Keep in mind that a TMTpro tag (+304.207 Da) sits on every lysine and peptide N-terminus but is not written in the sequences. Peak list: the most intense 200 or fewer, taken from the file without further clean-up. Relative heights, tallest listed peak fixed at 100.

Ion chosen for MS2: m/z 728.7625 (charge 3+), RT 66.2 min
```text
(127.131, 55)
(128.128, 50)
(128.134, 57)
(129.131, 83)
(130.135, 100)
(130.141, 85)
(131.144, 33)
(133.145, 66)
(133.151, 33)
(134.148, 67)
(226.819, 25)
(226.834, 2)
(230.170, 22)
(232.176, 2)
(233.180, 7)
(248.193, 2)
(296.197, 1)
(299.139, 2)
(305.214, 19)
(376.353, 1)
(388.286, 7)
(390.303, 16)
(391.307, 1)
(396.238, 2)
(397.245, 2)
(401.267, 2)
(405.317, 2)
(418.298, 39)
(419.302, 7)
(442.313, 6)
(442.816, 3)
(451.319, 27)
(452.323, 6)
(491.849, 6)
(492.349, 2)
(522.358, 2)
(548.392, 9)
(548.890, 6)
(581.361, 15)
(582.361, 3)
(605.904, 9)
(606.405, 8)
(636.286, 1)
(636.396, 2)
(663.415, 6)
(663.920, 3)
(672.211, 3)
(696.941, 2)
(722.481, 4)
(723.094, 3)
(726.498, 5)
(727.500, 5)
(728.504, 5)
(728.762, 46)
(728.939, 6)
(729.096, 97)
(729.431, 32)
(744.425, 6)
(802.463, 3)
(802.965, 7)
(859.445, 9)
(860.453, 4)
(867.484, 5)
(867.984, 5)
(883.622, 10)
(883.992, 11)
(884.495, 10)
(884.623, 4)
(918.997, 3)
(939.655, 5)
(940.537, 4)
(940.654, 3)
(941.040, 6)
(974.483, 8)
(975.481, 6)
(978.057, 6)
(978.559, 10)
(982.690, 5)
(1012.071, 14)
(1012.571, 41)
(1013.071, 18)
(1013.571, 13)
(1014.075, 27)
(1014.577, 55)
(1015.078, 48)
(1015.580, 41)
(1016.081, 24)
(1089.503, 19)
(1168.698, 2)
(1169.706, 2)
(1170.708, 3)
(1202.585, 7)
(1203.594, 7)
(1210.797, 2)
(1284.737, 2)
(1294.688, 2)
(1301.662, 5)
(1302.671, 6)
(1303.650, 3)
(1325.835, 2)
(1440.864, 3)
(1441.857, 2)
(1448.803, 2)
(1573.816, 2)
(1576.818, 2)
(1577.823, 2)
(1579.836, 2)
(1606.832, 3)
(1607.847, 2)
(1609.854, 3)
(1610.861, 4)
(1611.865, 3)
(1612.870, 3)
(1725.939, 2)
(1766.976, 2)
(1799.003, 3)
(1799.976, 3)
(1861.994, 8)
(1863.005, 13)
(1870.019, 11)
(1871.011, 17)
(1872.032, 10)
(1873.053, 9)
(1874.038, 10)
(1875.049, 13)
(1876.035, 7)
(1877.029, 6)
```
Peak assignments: y1 +K 451.32, y2 +K 883.62, y2 2+ 442.31, y3 +V 982.69, y3 2+ 491.85, y4 2+ +I 548.39, y5 +D 1210.80, y5 2+ 605.90, y6 +D 1325.84, y6 2+ 663.42, y7 +D 1440.86, y8 2+ +Y 802.46, y9 +Y 1766.98, y9 2+ 883.99, b1 +I 418.30, b2 +Y 581.36, b3 +Y 744.43, b4 +D 859.45, b5 +D 974.48, b6 +D 1089.50, b7 +I 1202.59, b8 +V 1301.66, b9 2+ +K 867.48, a1 390.30, parent-NH3 3+ 723.09, parent 3+ 728.76, intact tag 305.21, tag reporter 127.13, tag reporter 128.13, tag reporter 128.13, tag reporter 129.13, tag reporter 130.14, tag reporter 130.14, tag reporter 131.14, tag reporter 133.15, tag reporter 133.15, tag reporter 134.15, a1 isotope 391.31, b1 isotope 419.30, y2 2+ isotope 442.82, y1 isotope 452.32, y3 2+ isotope 492.35, y4 2+ isotope 548.89, b2 isotope 582.36, y5 2+ isotope 606.41, y6 2+ isotope 663.92, parent 3+ isotope 729.10, parent 3+ 2nd isotope 729.43, b4 isotope 860.45, b9 2+ isotope 867.98, y9 2+ isotope 884.50, y2 isotope 884.62, b5 isotope 975.48, b7 isotope 1203.59, b8 isotope 1302.67, y7 isotope 1441.86
Proposed peptide: IYYDDDIVKK
How sure: 0.99
Modified residues: only the fixed ones; Elemental formula: C83[13C]21H165N15[15N]6O28; Calculated mass: 2183.2660 Da; Precursor mass error: -0.1 ppm; Matched intensity: 66%; Protein's organism: Bdellovibrio bacteriovorus; Precursor neutral mass: 2183.266 Da; Order taken from the database: none

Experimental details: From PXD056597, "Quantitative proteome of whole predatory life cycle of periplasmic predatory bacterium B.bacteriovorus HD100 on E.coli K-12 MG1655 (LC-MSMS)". In terms of species, the sample is from Bdellovibrio bacteriovorus HD100. Experimental condition: strain: HD100 and K-12 MG1655; material: cell pellet; genotype: wild type; medium: Ca/HEPES buffer. Digestion: trypsin. The instrument was Orbitrap Fusion Lumos.